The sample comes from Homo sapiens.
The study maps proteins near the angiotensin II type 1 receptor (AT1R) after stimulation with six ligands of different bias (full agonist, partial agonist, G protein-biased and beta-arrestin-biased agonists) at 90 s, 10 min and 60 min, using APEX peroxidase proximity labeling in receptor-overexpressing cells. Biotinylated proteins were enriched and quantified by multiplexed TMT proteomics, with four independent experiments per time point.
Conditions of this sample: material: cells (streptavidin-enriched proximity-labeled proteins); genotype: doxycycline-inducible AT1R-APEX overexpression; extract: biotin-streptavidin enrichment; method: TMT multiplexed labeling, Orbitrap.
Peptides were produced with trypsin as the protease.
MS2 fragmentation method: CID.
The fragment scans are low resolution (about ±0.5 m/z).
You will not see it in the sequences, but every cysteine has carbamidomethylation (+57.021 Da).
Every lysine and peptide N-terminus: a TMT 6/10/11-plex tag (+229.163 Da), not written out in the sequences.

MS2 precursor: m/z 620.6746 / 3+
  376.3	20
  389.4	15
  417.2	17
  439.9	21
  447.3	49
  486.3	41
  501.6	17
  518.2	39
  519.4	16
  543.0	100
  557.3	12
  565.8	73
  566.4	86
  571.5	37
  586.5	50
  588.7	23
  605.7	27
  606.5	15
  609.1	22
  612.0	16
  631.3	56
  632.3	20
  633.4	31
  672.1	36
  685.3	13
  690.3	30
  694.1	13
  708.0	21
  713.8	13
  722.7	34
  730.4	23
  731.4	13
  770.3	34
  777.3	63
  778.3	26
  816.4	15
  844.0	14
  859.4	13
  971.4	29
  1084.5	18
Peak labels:
* 417.2 = y3
* 518.2 = y4
* 631.3 = y5
* 730.4 = y6
* 859.4 = y7
* 588.7 = y10^2+
* 571.5 = b3
* 685.3 = b4
* 816.4 = b5
* 501.6 = b7^2+
* 565.8 = b8^2+
* 672.1 = b10^2+
* 722.7 = b11^2+
* 632.3 = y5 isotope
* 731.4 = y6 isotope
Best candidate: IIDNMGQEVITLER
Confidence: 0.99
PTMs: only the fixed ones; Elemental formula: C77[13C]4H139N20[15N]O26S; Calculated monoisotopic mass: 1859.0025 Da; Backbone bonds with an ion: 8 of 13; Source protein: Phospholipid scramblase 1 (PLSCR1, O15162); Protein's organism: Homo sapiens; Neutral mass: 1859.002 Da